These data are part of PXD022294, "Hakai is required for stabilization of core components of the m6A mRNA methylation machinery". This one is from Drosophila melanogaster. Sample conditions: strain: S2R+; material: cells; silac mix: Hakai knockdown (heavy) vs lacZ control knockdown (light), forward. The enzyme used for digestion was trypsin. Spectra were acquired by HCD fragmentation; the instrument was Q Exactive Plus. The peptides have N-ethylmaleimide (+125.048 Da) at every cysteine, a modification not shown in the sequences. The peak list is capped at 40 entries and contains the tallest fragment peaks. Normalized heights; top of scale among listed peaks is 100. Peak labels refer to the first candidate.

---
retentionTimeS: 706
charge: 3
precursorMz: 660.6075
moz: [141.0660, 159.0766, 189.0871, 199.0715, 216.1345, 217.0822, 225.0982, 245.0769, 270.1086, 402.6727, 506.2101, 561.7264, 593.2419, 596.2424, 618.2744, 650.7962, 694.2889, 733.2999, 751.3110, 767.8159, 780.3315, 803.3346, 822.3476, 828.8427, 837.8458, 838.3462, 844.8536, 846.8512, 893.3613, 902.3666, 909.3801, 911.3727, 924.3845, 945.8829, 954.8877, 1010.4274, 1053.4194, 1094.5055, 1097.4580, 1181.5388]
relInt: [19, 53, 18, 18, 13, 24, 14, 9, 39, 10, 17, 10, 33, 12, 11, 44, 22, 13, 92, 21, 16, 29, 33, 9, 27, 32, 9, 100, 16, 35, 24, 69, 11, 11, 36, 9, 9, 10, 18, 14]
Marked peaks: [(846.8512, "y(17)++"), (751.3110, "y(7)"), (911.3727, "y(18)++"), (159.0766, "b(2)"), (270.1086, "b(3)-H2O"), (954.8877, "y(19)++"), (902.3666, "y(18)-H2O++"), (822.3476, "y(8)"), (593.2419, "y(5)"), (838.3462, "y(17)-H2O++ 13C"), (803.3346, "y(16)++"), (837.8458, "y(17)-H2O++"), (217.0822, "internal-SE"), (909.3801, "y(9)"), (694.2889, "y(6)"), (767.8159, "y(15)++"), (141.0660, "b(2)-H2O"), (189.0871, "internal-ST"), (199.0715, "internal-SE-H2O"), (1097.4580, "y(11)"), (506.2101, "y(4)"), (733.2999, "y(7)-H2O"), (216.1345, "internal-SK"), (945.8829, "y(19)-H2O++"), (402.6727, "y(8)-H2O++"), (245.0769, "y(2)-H2O"), (1010.4274, "y(10)"), (1053.4194, "b(11)-H2O")]
Plausible peptides:
* ASESANDHASTSAGTSKDED - 99%
Molecular formula: C75H118N24O39
Theoretical neutral mass: 1978.7988 Da
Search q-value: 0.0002
From protein: Coronin (coro, A0A0B4KEJ7)
Neutral mass: 1978.801 Da